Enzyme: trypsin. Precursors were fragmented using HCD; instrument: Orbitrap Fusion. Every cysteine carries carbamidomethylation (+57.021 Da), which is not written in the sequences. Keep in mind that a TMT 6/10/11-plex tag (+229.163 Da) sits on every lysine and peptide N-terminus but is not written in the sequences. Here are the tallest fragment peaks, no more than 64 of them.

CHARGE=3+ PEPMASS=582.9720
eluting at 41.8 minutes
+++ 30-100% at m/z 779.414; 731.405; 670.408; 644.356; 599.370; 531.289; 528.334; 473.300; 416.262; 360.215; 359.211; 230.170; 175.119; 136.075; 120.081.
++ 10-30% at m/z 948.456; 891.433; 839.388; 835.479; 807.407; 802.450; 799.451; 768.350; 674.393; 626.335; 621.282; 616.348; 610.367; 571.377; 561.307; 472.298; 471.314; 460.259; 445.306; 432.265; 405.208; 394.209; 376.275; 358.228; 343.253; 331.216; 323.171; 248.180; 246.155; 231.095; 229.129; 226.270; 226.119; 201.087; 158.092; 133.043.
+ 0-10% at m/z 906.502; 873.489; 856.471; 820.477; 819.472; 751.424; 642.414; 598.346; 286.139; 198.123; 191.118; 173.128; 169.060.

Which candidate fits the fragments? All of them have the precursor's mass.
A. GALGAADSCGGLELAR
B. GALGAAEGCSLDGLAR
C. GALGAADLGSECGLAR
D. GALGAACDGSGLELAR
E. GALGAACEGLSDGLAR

Choose B, GALGAAEGCSLDGLAR. Matched b and y fragment ions: 7 for A, 14 for B, 8 for C, 8 for D and 10 for E.

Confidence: very high, 99%
Peak assignments: 175.12 -> y1, 246.16 -> y2, 416.26 -> y4, 531.29 -> y5, 731.41 -> y7, 891.43 -> y8, 948.46 -> y9, 358.23 -> b2, 471.31 -> b3, 528.33 -> b4, 599.37 -> b5, 670.41 -> b6, 799.45 -> b7, 856.47 -> b8, 158.09 -> y1-NH3, 229.13 -> y2-NH3, 571.38 -> a5, 642.41 -> a6, 286.14 -> internal LDG, 133.04 -> imm(C(cam)), 230.17 -> cleaved tag